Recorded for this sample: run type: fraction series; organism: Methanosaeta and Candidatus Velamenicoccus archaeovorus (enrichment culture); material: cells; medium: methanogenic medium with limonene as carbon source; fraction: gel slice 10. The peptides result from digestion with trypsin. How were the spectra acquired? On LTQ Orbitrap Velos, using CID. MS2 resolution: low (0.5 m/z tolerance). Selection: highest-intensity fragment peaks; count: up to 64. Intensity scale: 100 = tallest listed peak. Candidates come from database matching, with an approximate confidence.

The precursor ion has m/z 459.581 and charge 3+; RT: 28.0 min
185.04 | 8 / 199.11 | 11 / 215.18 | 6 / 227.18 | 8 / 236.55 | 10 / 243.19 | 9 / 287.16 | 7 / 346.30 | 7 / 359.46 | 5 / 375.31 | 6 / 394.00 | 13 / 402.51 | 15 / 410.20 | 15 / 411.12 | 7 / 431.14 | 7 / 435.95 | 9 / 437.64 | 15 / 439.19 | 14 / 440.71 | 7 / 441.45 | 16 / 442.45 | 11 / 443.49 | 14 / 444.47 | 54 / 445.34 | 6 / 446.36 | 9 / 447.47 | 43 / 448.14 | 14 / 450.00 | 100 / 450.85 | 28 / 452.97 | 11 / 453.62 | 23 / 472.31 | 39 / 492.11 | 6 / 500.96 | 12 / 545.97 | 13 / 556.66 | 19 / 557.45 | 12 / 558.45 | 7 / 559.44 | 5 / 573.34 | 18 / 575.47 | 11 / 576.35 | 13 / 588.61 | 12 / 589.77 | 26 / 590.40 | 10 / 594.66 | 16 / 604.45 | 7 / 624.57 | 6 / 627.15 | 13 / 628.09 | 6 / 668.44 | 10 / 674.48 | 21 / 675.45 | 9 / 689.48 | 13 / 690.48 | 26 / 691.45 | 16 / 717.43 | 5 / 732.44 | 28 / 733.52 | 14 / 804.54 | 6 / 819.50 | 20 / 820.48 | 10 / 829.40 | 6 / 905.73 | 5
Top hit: GRLNYSLTPAER
Confidence in the match: 98%
Close rivals: none found
PTMs: none | Share of listed intensity explained: 18% | Order taken from the database: G1-N4, A10-R12
Ion assignments: b6++ at 346.30, y3 at 375.31, b7-H2O++ at 394.00, b4 at 441.45, b8-H2O++ at 444.47, y4 at 472.31, y5 at 573.34, b5 at 604.45, b7 at 804.54, b8 at 905.73